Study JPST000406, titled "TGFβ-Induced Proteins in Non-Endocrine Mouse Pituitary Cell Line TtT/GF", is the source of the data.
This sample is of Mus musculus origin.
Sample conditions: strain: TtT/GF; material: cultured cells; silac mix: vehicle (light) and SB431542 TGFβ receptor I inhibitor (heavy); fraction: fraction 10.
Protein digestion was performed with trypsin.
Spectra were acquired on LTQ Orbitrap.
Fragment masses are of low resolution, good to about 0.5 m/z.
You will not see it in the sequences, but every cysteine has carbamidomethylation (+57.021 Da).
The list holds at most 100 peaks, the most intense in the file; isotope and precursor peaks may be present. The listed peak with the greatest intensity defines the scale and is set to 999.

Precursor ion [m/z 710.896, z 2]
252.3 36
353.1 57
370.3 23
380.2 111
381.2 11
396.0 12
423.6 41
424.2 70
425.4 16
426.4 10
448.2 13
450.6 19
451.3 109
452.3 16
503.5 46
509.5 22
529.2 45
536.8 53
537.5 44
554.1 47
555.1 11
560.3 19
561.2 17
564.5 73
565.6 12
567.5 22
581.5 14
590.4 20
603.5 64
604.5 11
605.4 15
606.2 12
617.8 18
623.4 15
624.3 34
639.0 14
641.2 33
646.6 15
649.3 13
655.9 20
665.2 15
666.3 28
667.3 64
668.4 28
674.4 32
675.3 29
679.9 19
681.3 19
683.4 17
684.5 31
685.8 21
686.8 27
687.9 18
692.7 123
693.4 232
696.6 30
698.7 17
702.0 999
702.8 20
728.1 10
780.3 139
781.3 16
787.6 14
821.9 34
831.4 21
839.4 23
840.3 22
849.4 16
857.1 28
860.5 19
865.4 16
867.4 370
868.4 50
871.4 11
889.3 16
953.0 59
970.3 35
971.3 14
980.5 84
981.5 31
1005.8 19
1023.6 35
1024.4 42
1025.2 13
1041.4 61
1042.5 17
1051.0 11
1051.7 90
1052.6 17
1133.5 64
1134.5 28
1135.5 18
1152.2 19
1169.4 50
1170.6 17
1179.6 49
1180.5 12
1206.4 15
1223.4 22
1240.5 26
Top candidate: QLQALSSELAQAR[Label:13C(6)]
Probability correct: 0.99
Competing matches: none in contention
Chemical formula: C53[13C]6H103N19O21
Share of listed intensity explained: 62%
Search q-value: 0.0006
From protein: Radixin (Rdx, P26043)
Location: 527-539
Species: Mus musculus
Observed mass: 1419.777 Da
Peak annotations: 252.3 = y2, 353.1 = b3-NH3, 370.3 = b3, 380.2 = y3, 381.2 = y3 isotope, 424.2 = b4-NH3, 425.4 = b4-NH3 isotope, 451.3 = y4, 452.3 = y4 isotope, 564.5 = y5, 565.6 = y5 isotope, 624.3 = b6-NH3, 641.2 = b6, 693.4 = y6, 702.0 = parent-H2O++, 780.3 = y7, 781.3 = y7 isotope, 839.4 = b8-H2O, 867.4 = y8, 868.4 = y8 isotope, 980.5 = y9, 981.5 = y9 isotope, 1023.6 = b10-H2O, 1024.4 = b10-NH3, 1041.4 = b10, 1042.5 = b10 isotope, 1051.7 = y10, 1052.6 = y10 isotope, 1179.6 = y11, 1180.5 = y11 isotope, 1240.5 = b12